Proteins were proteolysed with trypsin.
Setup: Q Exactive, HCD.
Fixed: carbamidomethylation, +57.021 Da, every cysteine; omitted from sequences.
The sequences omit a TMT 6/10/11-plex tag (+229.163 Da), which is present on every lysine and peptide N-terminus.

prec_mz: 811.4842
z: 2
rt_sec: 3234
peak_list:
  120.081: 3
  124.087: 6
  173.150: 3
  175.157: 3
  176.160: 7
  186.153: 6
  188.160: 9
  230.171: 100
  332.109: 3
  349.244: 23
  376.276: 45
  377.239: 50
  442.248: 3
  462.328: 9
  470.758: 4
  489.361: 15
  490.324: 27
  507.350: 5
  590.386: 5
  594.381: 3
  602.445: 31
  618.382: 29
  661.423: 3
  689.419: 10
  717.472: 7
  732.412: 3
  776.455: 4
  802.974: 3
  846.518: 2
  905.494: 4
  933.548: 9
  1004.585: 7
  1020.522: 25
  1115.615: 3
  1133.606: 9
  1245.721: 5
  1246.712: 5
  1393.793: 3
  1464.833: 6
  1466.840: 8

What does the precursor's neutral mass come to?
Applying (m/z − 1.00728) × 2 yields 1620.954 Da.

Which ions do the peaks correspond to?
y1 +K 376.28 | y2 +L 489.36 | y3 +L 602.45 | y4 +D 717.47 | y5 +E 846.52 | y6 +S 933.55 | y7 +A 1004.59 | y9 +LQ 1245.72 | b1 +F 377.24 | b2 +L 490.32 | b3 +Q 618.38 | b4 +A 689.42 | b5 +S 776.46 | b6 +E 905.49 | b7 +D 1020.52 | b8 +L 1133.61 | a1 349.24 | a2 462.33 | a3 590.39 | a4 661.42 | precursor-17^2 802.97 | internal-SED 332.11 | imm F 120.08 | cleaved tag 230.17

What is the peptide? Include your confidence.
FLQASEDLLK, probability 0.99

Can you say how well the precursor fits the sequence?
The calculated m/z is 811.4819, so the error is +2.8 ppm.

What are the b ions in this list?
b1, b2, b3, b4, b5, b6, b7 and b8.

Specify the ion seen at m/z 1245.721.
m/z: 1245.721 | Ion: y9 | Description: the last 9 residues (LQASEDLLK), charge 1+

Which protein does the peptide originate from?
Nucleoside diphosphate kinase A (Nme1, P15532), residues 40 to 49; it is shared, with other genes numbering 1.